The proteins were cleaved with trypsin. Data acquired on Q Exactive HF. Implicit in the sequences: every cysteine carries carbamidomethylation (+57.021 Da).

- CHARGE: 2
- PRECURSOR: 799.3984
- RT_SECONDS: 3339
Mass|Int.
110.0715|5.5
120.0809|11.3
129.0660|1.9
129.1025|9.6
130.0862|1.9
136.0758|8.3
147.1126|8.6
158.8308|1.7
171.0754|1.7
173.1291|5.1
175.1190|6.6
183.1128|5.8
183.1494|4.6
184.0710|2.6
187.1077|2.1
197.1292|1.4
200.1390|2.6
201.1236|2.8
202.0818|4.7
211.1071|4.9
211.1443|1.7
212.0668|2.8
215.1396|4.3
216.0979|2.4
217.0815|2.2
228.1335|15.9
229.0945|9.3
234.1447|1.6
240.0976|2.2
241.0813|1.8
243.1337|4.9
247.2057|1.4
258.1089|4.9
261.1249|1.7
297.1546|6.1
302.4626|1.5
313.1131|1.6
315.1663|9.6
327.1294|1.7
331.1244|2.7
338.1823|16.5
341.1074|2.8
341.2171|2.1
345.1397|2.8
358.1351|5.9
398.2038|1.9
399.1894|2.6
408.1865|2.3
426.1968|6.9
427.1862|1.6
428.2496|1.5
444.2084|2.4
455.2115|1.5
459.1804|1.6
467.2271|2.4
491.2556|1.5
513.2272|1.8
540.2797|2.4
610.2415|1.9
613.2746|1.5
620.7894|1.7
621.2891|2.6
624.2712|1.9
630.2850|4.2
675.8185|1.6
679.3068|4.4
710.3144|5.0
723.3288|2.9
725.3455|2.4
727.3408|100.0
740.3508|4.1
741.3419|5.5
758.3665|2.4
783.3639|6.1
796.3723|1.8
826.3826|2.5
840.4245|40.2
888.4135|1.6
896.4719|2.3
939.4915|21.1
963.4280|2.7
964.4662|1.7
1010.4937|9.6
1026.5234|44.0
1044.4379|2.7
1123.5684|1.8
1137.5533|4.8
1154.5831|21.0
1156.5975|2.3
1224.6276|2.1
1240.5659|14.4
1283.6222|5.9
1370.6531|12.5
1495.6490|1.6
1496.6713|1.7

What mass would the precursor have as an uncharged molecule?
That works out to 1596.782 Da: (m/z − 1.00728) × 2.

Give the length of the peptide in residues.
13 amino acid residues.

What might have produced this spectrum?
LNSEQSVIPYEYR, probability 99%

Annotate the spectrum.
m/z 175.1190: y1+
m/z 338.1823: y2+
m/z 467.2271: y3+
m/z 630.2850: y4+
m/z 727.3408: y5+
m/z 840.4245: y6+
m/z 939.4915: y7+
m/z 1026.5234: y8+
m/z 1154.5831: y9+
m/z 1283.6222: y10+
m/z 1370.6531: y11+
m/z 228.1335: b2+
m/z 315.1663: b3+
m/z 444.2084: b4+
m/z 758.3665: b7+
m/z 710.3144: y5-NH3+
m/z 1137.5533: y9-NH3+
m/z 211.1071: b2-NH3+
m/z 297.1546: b3-H2O+
m/z 426.1968: b4-H2O+
m/z 427.1862: b4-NH3+
m/z 740.3508: b7-H2O+
m/z 741.3419: b7-NH3+
m/z 200.1390: a2+
m/z 183.1494: IP-CO internal
m/z 184.0710: NS-H2O internal
m/z 187.1077: SV internal
m/z 202.0818: NS internal
m/z 211.1443: IP internal
m/z 216.0979: QS internal
m/z 217.0815: SE internal
m/z 240.0976: EQ-H2O internal
m/z 258.1089: EQ internal
m/z 261.1249: PY internal
m/z 313.1131: NSE-H2O internal
m/z 327.1294: SEQ-H2O internal
m/z 331.1244: NSE internal
m/z 345.1397: SEQ internal
m/z 428.2496: QSVI internal
m/z 459.1804: NSEQ internal
m/z 136.0758: imm(Y)
Looks chimeric with: LEETINLYETSQR [z=2] - b2+ 243.1337, y4+ 491.2556, y6+ 783.3639, y8+ 1010.4937, y9+ 1123.5684, y10+ 1224.6276